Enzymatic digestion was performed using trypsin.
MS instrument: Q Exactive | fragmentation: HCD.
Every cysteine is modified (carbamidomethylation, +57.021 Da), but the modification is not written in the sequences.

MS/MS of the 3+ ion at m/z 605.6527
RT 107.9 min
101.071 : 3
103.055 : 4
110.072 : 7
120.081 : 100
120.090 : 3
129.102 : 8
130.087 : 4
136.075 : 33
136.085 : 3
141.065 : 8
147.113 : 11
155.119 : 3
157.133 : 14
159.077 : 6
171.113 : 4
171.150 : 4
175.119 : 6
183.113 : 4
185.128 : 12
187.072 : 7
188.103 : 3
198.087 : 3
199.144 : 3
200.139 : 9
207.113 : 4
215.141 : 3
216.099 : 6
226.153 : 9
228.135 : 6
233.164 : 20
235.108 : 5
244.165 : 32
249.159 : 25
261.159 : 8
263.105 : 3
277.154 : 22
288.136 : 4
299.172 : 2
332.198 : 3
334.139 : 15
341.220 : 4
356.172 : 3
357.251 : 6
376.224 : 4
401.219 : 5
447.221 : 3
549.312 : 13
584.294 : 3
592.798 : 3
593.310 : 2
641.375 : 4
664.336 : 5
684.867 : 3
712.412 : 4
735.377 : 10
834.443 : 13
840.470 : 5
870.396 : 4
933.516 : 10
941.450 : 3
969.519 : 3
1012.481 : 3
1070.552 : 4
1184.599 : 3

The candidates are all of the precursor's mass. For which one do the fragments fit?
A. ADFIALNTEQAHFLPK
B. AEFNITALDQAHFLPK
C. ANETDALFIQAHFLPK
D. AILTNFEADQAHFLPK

A; ADFIALNTEQAHFLPK.

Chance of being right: 0.99
Peaks accounted for: 147.11 (y(1) +K), 244.17 (y(2) +P), 357.25 (y(3) +L), 641.38 (y(5) +HF), 712.41 (y(6) +A), 840.47 (y(7) +Q), 969.52 (y(8) +E), 1070.55 (y(9) +T), 1184.60 (y(10) +N), 592.80 (y(10)++), 684.87 (y(12)++ +AL), 187.07 (b(2) +AD), 334.14 (b(3) +F), 447.22 (b(4) +I), 129.10 (y(1)-H2O), 130.09 (y(1)-NH3), 226.15 (y(2)-H2O), 584.29 (y(10)-NH3++), 159.08 (a(2)), 157.13 (int(IA-CO)), 185.13 (int(IA)), 188.10 (int(NT-CO)), 198.09 (int(NT-H2O)), 200.14 (int(LN-CO)), 216.10 (int(NT)), 228.14 (int(LN)), 233.16 (int(FI-CO)), 261.16 (int(FI)), 299.17 (int(ALN)), 332.20 (int(FIA)), 356.17 (int(AHF)), 101.07 (immonium Q), 110.07 (immonium H), 120.08 (immonium F)